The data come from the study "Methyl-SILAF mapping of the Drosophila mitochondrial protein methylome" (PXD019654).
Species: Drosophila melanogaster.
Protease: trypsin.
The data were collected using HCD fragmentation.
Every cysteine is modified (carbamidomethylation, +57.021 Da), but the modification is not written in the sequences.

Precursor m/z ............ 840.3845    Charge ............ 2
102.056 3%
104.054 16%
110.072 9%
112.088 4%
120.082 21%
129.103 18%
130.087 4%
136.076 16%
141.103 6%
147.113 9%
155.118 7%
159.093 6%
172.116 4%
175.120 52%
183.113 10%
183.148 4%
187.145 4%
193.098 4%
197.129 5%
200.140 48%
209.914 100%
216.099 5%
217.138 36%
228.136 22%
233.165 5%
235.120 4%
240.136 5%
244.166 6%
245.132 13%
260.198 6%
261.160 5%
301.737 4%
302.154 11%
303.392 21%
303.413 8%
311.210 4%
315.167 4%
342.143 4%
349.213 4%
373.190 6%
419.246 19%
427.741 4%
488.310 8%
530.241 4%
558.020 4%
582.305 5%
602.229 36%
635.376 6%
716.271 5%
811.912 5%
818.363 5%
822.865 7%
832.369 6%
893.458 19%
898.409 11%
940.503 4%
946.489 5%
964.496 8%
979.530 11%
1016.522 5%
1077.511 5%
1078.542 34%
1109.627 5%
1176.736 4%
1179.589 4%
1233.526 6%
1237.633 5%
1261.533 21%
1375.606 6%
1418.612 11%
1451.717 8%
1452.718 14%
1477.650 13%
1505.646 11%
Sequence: MLGYDNAPFTELMR, carrying a sodium ion in place of a proton (+21.982 Da) at an undetermined site (probable)
Observed mass: 1678.754 Da
Peak identities: 102.056 [immonium E], 104.054 [immonium M], 112.088 [immonium R-NH3], 120.082 [immonium F], 136.076 [immonium Y], 175.120 [y1], 217.138 [a2], 245.132 [b2], 302.154 [b3], 419.246 [y3], 602.229 [b5], 716.271 [b6], 893.458 [y7], 946.489 [y8-H2O], 964.496 [y8], 1078.542 [y9], 1233.526 [a11], 1261.533 [b11], 1418.612 [y12-NH3], 1477.650 [a13], 1505.646 [b13]